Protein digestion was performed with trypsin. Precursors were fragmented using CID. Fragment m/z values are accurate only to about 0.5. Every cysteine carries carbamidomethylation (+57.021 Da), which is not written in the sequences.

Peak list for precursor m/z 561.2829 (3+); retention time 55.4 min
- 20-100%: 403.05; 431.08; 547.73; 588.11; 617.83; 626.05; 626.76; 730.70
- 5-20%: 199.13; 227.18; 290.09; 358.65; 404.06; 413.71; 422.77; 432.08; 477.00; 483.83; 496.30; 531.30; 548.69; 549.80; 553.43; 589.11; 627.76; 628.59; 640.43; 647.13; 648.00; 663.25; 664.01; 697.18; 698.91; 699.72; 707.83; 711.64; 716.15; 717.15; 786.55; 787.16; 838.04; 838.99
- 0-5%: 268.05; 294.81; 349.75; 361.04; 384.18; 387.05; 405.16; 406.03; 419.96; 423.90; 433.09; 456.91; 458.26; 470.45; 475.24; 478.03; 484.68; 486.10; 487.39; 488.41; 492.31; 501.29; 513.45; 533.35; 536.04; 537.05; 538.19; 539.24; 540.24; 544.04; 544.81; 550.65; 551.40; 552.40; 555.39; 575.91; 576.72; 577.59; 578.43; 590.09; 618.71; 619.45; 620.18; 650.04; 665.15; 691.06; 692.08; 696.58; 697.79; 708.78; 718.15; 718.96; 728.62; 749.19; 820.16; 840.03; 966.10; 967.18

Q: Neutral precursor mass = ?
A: By the relation M = (m/z − 1.00728) × 3, M is 1680.827 Da.

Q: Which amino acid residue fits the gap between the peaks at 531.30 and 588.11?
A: The distance between the peaks is 56.81, which fits the residue mass of glycine (G), 57.02.

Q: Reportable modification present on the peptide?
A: No reportable modification.

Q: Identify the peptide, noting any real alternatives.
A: GPIYPYFQQGQLDR
Conf.: firm, 99%

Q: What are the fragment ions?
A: 268.05 (b3), 290.09 (y2), 403.05 (y3), 422.77 (y7(2+)), 431.08 (b4), 432.08 (b4 isotope), 483.83 (b8(2+)), 496.30 (y8(2+)), 531.30 (y4), 547.73 (b9(2+)), 588.11 (y5), 589.11 (y5 isotope), 626.76 (y10(2+)), 707.83 (y11(2+)), 716.15 (y6), 717.15 (y6 isotope)

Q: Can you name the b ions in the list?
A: b3, b4, b8 and b9.

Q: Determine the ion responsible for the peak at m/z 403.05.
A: The m/z 403.05 peak is y3, meaning the last 3 residues (LDR), charge 1+.

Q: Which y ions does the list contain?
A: y2, y3, y4, y5, y6, y7, y8, y10 and y11.